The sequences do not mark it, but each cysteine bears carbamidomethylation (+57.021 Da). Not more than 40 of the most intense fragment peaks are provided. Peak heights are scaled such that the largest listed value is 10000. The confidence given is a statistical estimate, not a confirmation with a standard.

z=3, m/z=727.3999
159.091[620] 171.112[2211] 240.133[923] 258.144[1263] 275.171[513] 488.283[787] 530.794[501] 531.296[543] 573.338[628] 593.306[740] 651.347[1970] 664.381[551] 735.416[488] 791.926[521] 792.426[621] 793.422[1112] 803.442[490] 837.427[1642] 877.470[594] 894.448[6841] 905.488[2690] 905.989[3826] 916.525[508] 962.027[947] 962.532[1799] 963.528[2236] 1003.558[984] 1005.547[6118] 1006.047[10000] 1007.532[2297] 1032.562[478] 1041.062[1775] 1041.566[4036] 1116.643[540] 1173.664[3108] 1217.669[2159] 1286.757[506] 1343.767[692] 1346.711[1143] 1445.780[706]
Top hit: VASIGGLHVEPLIGWYNVQK [high, 99%]
Mods: none
Chemical formula: C102H158N26O27
Precursor error: -0.5 ppm
Protein: Diacetyl reductase [(S)-acetoin forming] (budC, A0A0D8FRR9)
Residues: 139-158
Protein's organism: Ferrimicrobium acidiphilum
Stretches of unproven order: G5-L7, N17-V18, Q19-K20
Interpreted peaks: immonium W (159.091) | b2+ (171.112) | b3-H2O+ (240.133) | b3+ (258.144) | y2+ (275.171) | y4+ (488.283) | b11++ (530.794) | b11++ iso1 (531.296) | y5+ (651.347) | b8+ (735.416) | y13++ (791.926) | y13++ iso1 (792.426) | y6+ (837.427) | y7+ (894.448) | y16++ (905.488) | y16++ iso1 (905.989) | y17++ (962.027) | y17++ iso1 (962.532) | b10+ (963.528) | y18++ (1005.547) | y18++ iso1 (1006.047) | y8+ (1007.532) | y19++ (1041.062) | y19++ iso1 (1041.566) | b12+ (1173.664) | y10+ (1217.669) | b13+ (1286.757) | b14+ (1343.767) | y11+ (1346.711) | y12+ (1445.780)

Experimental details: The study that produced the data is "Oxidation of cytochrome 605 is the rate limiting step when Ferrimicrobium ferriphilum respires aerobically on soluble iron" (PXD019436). The sample was obtained from Ferrimicrobium acidiphilum DSM 19497. Sample conditions: strain: DSM 19497; material: cells. Proteins were digested with trypsin. The spectra come from Orbitrap Fusion, and fragmentation was by HCD.